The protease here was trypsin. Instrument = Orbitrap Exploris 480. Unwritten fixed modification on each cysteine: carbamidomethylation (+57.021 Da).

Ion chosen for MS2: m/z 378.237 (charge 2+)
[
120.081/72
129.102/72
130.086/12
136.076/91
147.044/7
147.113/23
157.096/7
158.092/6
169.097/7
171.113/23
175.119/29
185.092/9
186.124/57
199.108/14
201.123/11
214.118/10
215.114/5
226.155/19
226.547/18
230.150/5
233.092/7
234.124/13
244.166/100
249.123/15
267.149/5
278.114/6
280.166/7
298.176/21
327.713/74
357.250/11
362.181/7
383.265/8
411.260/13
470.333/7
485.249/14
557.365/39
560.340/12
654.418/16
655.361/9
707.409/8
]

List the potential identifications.
#1 TPSLLPK (99%)

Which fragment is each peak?
129.102 y1-H2O | 130.086 y1-NH3 | 147.113 y1 | 171.113 a2 | 199.108 b2 | 226.155 y2-H2O | 244.166 y2 | 280.166 internal PSL-H2O | 298.176 internal PSL | 327.713 y6++ | 357.250 y3 | 411.260 internal PSLL | 470.333 y4 | 557.365 y5 | 654.418 y6

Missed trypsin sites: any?
No missed sites.

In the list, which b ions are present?
b2.